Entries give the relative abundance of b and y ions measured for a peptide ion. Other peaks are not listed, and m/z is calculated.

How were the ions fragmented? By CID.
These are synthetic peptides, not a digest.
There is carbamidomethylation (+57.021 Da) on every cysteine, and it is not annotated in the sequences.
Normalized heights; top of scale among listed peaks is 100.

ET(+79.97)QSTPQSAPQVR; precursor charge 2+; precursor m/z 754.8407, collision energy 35
274.187=2 "y2"
402.246=1 "y3"
439.122=4 "b3"
441.743=2 "y8^2"
499.299=87 "y4"
526.154=2 "b4"
570.336=13 "y5"
599.812=2 "y11^2"
627.202=4 "b5"
657.368=15 "y6"
690.319=2 "y12^2"
724.255=1 "b6"
785.426=1 "y7"
852.313=2 "b7"
882.479=100 "y8"
939.346=1 "b8"
983.527=8 "y9"
1010.383=6 "b9"
1070.559=6 "y10"
1334.562=1 "b12"

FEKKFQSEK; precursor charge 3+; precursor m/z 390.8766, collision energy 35
147.113=13 "y1"
267.158=1 "b4^2"
276.155=6 "y2"
277.118=23 "b2"
319.661=12 "y5^2"
340.692=9 "b5^2"
363.187=29 "y3"
383.708=10 "y6^2"
404.721=7 "b6^2"
405.213=6 "b3"
447.756=100 "y7^2"
448.237=61 "b7^2"
491.246=10 "y4"
512.759=65 "b8^2"
533.308=10 "b4"
638.314=14 "y5"
766.409=16 "y6"

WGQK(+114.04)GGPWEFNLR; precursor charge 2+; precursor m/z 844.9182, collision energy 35
288.203=5 "y2"
372.167=6 "b3"
402.246=14 "y3"
549.314=51 "y4"
570.765=1 "b9^2"
614.305=30 "b4"
659.339=15 "y10^2"
671.326=15 "b5"
678.357=33 "y5"
723.368=13 "y11^2"
728.347=17 "b6"
751.879=23 "y12^2"
757.862=2 "b12^2"
825.400=2 "b7"
864.436=4 "y6"
961.489=38 "y7"
1011.480=13 "b8"
1018.510=40 "y8"
1075.532=100 "y9"
1140.522=19 "b9"
1287.591=7 "b10"
1317.670=21 "y10"
1401.633=4 "b11"
1502.750=1 "y12"
1514.718=7 "b12"

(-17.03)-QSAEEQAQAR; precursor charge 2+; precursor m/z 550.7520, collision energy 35
175.119=17 "y1"
246.156=70 "y2"
270.108=8 "b3"
351.680=2 "y6^2"
374.215=79 "y3"
399.151=42 "b4"
416.201=13 "y7^2"
445.252=100 "y4"
451.720=16 "y8^2"
495.236=1 "y9^2"
528.194=83 "b5"
573.310=79 "y5"
656.252=45 "b6"
702.353=64 "y6"
727.289=98 "b7"
831.396=2 "y7"
855.348=34 "b8"
926.385=42 "b9"

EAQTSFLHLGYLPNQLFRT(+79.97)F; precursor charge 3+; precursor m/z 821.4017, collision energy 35
325.639=3 "y4^2"
329.146=3 "b3"
347.100=2 "y2"
382.181=2 "y5^2"
430.193=6 "b4"
446.210=4 "y6^2"
457.722=2 "b8^2"
503.201=41 "y3"
514.264=5 "b9^2"
517.225=4 "b5"
542.775=3 "b10^2"
551.758=79 "y8^2"
608.300=28 "y9^2"
624.306=20 "b11^2"
650.270=40 "y4"
664.294=8 "b6"
680.848=32 "b12^2"
689.831=100 "y10^2"
718.342=27 "y11^2"
729.375=15 "b13^2"
763.354=32 "y5"
774.884=20 "y12^2"
777.378=59 "b7"
786.396=20 "b14^2"
843.414=13 "y13^2"
850.426=6 "b15^2"
891.412=5 "y6"
899.956=9 "y14^2"
906.968=16 "b16^2"
914.437=10 "b8"
973.490=30 "y15^2"
980.502=10 "b17^2"
1005.455=15 "y7"
1017.006=16 "y16^2"
1027.521=6 "b9"
1058.552=18 "b18^2"
1067.530=37 "y17^2"
1084.542=4 "b10"
1102.508=64 "y8"
1131.559=5 "y18^2"
1149.059=2 "b19^2"
1167.078=6 "y19^2"
1215.592=5 "y9"
1247.605=9 "b11"
1360.690=16 "b12"
1378.656=5 "y10"